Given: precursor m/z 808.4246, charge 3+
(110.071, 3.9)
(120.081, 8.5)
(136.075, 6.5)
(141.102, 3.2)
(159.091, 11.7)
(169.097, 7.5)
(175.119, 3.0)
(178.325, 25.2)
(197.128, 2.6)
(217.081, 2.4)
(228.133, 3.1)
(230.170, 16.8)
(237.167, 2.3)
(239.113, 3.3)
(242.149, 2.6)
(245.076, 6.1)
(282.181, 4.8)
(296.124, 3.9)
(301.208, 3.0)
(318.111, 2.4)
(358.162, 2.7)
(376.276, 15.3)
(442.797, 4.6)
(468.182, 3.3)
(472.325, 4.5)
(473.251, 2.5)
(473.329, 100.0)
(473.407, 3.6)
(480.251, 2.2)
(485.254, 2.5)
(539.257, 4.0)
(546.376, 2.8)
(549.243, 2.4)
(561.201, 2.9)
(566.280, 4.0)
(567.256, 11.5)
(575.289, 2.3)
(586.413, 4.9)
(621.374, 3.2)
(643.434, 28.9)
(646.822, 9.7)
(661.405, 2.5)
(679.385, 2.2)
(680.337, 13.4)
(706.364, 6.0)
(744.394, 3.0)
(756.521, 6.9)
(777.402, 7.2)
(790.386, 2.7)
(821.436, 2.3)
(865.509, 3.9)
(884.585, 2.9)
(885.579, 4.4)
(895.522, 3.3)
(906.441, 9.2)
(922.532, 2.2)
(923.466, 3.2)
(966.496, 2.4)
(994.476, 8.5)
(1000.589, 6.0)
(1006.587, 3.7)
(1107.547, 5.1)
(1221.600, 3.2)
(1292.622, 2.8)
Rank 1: HTDNVIQWLNAMDEIGLPK[+229.1629] (prob. 0.99)
Mods: a TMT 6/10/11-plex tag on K19
Calculated mass: 2422.2518 Da
Error: +0.1 ppm
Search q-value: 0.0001
Neutral mass: 2422.252 Da
Marked peaks:
  473.329 y2
  643.434 y4
  230.170 intact tag
  376.276 y1
  680.337 b6
  159.091 immonium W
  567.256 b5
  646.822 b11++
  994.476 b8
  756.521 y5
  245.076 DE internal
  1000.589 y7
  1107.547 b9
  586.413 y3
  539.257 a5
  110.071 immonium H
  239.113 b2
  468.182 b4
  1221.600 b10
  228.133 LN internal
  358.162 DEI internal
  790.386 b7-H2O
  242.149 IQ internal
  485.254 WLNA internal
  217.081 TD internal
  318.111 AMD internal
  549.243 b5-H2O
  237.167 y2++

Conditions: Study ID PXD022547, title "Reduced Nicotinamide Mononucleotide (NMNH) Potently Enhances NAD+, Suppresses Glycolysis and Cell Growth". The sample was obtained from Homo sapiens. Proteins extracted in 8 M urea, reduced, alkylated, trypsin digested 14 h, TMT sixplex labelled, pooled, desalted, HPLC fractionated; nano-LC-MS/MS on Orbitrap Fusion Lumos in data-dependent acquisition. Conditions of this sample: material: cultured cells. Peptides were produced with trypsin as the protease. Instrument used: Orbitrap Fusion Lumos. Fragmentation used: HCD.